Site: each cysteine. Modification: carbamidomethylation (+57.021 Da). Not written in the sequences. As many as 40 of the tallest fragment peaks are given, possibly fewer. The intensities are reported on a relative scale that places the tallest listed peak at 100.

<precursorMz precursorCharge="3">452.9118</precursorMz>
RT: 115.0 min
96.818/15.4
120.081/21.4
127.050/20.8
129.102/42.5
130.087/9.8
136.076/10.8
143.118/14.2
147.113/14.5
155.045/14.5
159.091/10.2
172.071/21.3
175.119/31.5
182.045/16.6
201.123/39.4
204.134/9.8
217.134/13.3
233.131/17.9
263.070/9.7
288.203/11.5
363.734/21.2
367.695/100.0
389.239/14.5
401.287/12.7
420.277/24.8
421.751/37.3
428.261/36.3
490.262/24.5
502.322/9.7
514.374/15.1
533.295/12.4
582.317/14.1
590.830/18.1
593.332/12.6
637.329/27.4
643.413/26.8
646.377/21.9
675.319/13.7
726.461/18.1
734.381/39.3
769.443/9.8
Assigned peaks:
* 175.119 = y1
* 428.261 = y4
* 726.461 = y7
* 363.734 = y7^2
* 420.277 = y8^2
* 593.332 = y10^2
* 172.071 = b2
* 155.045 = b2-NH3
* 159.091 = immonium W
Putative peptide: GNCWIGIKPGVR - high
Elemental formula: C60H97N19O15S
Calculated monoisotopic mass: 1355.7132 Da
Precursor mass error: +0.3 ppm
Explained intensity: 22%
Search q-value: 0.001
Precursor neutral mass: 1355.714 Da
Termini: one end was not made by the enzyme
Order not shown by the fragments: G1-N2, C3-W4, G6-K8, P9-V11

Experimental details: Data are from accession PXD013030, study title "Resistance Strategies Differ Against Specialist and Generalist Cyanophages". Proteins extracted in 2% SDC with sonication, reduced, alkylated and digested twice with trypsin, desalted on C18 tips; label-free reverse-phase nanoLC (180 min gradient) on a Q Exactive Plus, positive mode, top-10 HCD. Sample details: organism: Synechococcus; treatment: uninfected. Enzyme: trypsin. Fragmentation mode: HCD.